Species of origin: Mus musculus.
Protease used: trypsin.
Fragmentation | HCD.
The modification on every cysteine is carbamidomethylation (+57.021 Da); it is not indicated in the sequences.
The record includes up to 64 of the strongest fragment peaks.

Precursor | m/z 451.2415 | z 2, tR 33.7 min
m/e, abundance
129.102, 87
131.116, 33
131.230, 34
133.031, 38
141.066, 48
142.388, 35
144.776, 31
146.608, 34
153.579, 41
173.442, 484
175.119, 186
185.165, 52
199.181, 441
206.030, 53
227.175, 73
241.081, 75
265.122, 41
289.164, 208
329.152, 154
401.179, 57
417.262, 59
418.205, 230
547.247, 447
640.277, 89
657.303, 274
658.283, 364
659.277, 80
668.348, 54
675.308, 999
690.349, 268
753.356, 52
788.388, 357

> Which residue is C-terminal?
Residue: arginine (R).

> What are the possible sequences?
LLQEENR, very strong, 98%

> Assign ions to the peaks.
175.12 (y1) | 289.16 (y2) | 418.21 (y3) | 547.25 (y4) | 675.31 (y5) | 788.39 (y6) | 227.18 (b2) | 401.18 (y3-NH3) | 265.12 (y4-H2O 2+) | 658.28 (y5-NH3) | 329.15 (y5-H2O 2+) | 199.18 (a2)

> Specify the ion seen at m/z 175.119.
m/z 175.119 = y1; the last residue (R), charge 1+.

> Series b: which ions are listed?
b2.

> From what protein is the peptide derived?
Protein chibby homolog 2 (Cby2, Q32MG2), residues 372 to 378 (shared; other genes: 2).

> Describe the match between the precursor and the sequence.
The error is +2.2 ppm relative to the theoretical m/z of 451.2405.